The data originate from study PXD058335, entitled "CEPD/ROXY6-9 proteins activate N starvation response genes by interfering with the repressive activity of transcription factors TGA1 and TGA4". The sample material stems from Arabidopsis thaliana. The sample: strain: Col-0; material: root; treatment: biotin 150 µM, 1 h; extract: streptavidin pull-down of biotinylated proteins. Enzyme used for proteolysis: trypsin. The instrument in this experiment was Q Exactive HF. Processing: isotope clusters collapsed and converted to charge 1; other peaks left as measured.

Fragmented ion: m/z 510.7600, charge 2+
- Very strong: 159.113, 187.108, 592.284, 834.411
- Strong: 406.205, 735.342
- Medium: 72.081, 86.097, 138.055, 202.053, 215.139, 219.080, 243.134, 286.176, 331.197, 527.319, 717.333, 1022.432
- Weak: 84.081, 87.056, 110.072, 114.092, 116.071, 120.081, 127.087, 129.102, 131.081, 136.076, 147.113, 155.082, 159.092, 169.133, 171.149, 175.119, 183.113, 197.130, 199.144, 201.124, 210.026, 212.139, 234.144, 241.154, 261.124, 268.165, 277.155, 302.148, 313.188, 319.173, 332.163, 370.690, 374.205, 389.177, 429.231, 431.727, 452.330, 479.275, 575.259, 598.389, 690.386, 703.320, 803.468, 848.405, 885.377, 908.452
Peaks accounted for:
159.113	a2
592.284	y5
187.108	b2
834.411	y7
735.342	y6
406.205	y4
215.139	VE(me)-CO internal
286.176	b3
72.081	V immonium
243.134	VE(me) internal
717.333	y6-H2O
319.173	y3
175.119	y1
159.092	W immonium
171.149	VV-CO internal
429.231	b4
268.165	b3-H2O
575.259	y5-NH3
302.148	y3-NH3
199.144	VV internal
389.177	y4-NH3
Peptide: SVVE(me)WSGSR (prob. 0.90)
Theoretical neutral mass: 1019.5036 Da
Precursor mass error: +1.8 ppm
Matched intensity: 72%
Bonds covered: 6 of 8
Residues whose order the peaks leave open: S1-V2, G7-S8